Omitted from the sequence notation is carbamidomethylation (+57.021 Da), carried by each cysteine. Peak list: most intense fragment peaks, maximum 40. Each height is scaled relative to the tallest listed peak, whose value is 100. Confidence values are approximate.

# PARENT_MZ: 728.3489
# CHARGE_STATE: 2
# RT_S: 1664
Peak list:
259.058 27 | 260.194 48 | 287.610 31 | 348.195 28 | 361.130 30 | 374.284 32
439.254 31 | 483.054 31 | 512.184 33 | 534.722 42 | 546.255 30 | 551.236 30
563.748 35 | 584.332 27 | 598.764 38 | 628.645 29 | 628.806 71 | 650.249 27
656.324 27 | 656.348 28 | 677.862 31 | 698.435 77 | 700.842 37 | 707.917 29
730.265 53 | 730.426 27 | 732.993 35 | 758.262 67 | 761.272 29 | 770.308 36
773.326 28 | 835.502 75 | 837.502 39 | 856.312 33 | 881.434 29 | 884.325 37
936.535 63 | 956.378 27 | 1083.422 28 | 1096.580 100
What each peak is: y2+ = 260.194, y6+ = 698.435, y7+ = 835.502, y8+ = 936.535, y9+ = 1096.580, y10++ = 628.806, b7+ = 758.262, b10+ = 1083.422, b11++ = 598.764, a7+ = 730.265, internal PLDL = 439.254
Likeliest peptide: GAACCTHPLDLLK
Probability correct: 0.99
Error: -12.2 ppm | Matched intensity: 42% | Measured neutral mass: 1454.683 Da | Termini: one end was not made by the enzyme | Order not fixed by the main ion series: G1-A3, P8-D10, L12-K13

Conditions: Experimental condition: organism: Macaca fascicularis; material: sperm. Proteins were digested with trypsin. Data acquired on timsTOF Pro.